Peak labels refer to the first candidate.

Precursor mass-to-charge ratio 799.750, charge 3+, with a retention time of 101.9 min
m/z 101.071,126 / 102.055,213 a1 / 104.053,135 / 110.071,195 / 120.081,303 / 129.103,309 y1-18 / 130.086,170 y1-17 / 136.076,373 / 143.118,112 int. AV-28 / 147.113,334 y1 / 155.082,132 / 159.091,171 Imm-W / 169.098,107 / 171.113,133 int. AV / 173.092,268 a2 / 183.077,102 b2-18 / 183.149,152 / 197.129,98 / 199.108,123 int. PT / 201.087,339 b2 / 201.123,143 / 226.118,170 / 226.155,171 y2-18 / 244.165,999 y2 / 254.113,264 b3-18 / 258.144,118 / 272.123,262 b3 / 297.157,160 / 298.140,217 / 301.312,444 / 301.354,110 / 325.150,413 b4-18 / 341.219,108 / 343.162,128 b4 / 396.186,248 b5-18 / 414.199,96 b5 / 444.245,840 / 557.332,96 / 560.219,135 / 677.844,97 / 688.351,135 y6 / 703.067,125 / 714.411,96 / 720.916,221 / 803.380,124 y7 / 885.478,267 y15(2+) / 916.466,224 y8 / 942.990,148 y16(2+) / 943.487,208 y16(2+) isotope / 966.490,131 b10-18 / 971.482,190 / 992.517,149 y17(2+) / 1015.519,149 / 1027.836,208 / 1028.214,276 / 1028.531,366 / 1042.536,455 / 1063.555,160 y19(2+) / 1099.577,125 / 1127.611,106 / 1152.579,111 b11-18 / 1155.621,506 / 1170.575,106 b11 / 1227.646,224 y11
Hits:
1. EAAAAVDVRTWPTILDTDDIPK, probability 0.99
Modifications: none

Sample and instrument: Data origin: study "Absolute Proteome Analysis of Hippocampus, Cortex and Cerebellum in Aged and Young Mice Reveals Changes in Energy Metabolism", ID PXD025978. Organism(s): Mus musculus. Sample details: strain: C57BL/10J; extract: SDS lysate, MED FASP LysC and trypsin digest. Digest: trypsin. The instrument in this experiment was Q Exactive HF; ions were fragmented by HCD.